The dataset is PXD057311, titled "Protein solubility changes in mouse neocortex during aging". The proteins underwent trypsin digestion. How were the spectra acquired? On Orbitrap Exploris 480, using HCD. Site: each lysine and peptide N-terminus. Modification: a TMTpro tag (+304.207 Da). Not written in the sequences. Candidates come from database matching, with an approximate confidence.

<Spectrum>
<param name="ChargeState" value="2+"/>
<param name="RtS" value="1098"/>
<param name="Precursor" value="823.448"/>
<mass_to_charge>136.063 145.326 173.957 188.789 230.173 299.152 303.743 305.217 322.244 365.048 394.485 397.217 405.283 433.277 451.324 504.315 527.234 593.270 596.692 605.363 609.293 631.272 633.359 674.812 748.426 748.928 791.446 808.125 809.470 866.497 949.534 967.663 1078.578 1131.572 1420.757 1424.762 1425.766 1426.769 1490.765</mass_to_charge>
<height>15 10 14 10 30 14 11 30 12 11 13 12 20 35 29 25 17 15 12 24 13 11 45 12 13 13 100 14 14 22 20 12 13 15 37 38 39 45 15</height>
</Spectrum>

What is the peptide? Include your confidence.
QAEM(+15.99)GTQEK
Est. probability: 0.99

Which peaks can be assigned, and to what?
451.324 = y1+, 809.470 = y4+, 866.497 = y5+, 433.277 = b1+, 504.315 = b2+, 633.359 = b3+, 949.534 = y6-CH4SO+, 1078.578 = y7-CH4SO+, 1131.572 = b8-CH4SO+, 405.283 = a1+, 605.363 = a3+, 791.446 = precursor-CH4SO++, 305.217 = cleaved tag

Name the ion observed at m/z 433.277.
m/z 433.277 represents b1+, namely the first residue (Q), charge 1+.

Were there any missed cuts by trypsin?
Missed cleavages: none.

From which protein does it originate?
La-related protein 6 (Larp6, Q8BN59), residues 438 to 446; number of other genes with the same peptide: 1.

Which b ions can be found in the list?
b1, b2 and b3.